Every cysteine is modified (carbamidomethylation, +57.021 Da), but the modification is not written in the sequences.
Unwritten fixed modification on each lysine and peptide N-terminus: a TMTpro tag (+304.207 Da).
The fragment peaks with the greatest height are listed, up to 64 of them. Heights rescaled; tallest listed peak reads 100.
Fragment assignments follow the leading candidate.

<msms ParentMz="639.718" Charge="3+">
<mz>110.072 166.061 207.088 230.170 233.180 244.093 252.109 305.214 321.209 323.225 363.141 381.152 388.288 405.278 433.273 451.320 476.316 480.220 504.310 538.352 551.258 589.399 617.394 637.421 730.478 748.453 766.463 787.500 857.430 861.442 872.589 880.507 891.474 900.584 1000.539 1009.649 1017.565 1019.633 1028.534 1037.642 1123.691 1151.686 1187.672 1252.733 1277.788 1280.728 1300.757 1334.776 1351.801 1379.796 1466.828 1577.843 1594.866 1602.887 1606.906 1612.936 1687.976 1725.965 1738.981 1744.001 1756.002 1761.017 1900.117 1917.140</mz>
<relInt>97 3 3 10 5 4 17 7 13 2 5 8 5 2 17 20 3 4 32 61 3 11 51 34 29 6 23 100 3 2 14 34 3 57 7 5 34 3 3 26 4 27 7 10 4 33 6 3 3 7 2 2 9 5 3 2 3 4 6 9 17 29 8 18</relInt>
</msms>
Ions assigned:
y1 +K 451.320
y2 +S 538.352
y3 +V 637.421
y4 +E 766.463
y5 +N 880.507
y6 +H 1017.565
y8 +GI 1187.672
y9 +L 1300.757
b1 +Q 433.273
b2 +A 504.310
b3 +I 617.394
b4 +L 730.478
b5 +G 787.500
b6 +I 900.584
b7 +H 1037.642
b8 +N 1151.686
b9 +E 1280.728
b10 +V 1379.796
b11 +S 1466.828
y4-H2O 748.453
y6-NH3 1000.539
b7-H2O 1019.633
a1 405.278
a2 476.316
a3 589.399
a6 872.589
a7 1009.649
a8 1123.691
a9 1252.733
a10 1351.801
precursor 1917.140
internal NE 244.093
internal HN 252.109
internal HNE-H2O 363.141
internal HNE 381.152
internal HNEV 480.220
immonium H 110.072
whole tag 305.214
ID: QAILGIHNEVSK [0.99]
Modifications: only the fixed ones; Monoisotopic mass: 1916.1340 Da; Bonds covered: 11 of 11; Precursor neutral mass: 1916.132 Da; Order not shown by the fragments: none

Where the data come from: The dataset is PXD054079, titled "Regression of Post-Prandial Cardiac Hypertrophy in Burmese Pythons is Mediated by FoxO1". Biological source: Python bivittatus. Experimental condition: material: heart ventricle tissue; mixed: pooled feeding timepoints (TMT multiplex). The peptides come from proteins digested with trypsin. The data come from Q Exactive HF-X. The software merged each recognised isotope cluster into one peak at charge 1.